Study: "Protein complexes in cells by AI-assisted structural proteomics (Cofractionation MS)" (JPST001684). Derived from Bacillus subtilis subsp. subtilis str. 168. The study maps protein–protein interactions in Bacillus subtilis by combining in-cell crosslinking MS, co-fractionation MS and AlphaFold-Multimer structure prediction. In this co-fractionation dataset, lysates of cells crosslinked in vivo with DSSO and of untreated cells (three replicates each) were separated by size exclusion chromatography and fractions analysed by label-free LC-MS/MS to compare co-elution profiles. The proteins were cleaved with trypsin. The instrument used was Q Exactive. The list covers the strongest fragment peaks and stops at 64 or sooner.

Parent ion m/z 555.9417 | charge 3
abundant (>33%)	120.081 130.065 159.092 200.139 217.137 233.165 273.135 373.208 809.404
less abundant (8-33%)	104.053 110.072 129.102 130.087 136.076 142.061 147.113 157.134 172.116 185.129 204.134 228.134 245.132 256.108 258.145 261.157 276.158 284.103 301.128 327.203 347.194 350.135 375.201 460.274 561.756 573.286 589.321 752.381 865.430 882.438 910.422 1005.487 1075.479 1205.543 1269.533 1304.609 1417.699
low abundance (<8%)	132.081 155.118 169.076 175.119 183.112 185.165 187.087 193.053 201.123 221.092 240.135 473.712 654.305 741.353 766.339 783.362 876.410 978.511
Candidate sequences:
#1 AILVM[+15.9949]PDTMSMERR (0.90)
Modifications: oxidation on M5
Chemical formula: C68H120N20O22S3
Theoretical neutral mass: 1664.8048 Da
Precursor error: -0.9 ppm
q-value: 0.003
Protein: Cysteine synthase (cysK, P37887)
Residues: 91-104
Taxon: Bacillus subtilis
Residues the ladder does not order: A1-I2, L3-V4, P6-D7, T8-R13
Fragment annotation:
* 175.12 = y1
* 910.42 = y7
* 561.76 = y9 2+
* 1269.53 = y10
* 741.35 = y12 2+
* 185.13 = b2
* 573.29 = y4-H2O
* 1205.54 = y10-CH4SO
* 1304.61 = y11-CH4SO
* 1417.70 = y12-CH4SO
* 157.13 = a2
* 104.05 = Imm-M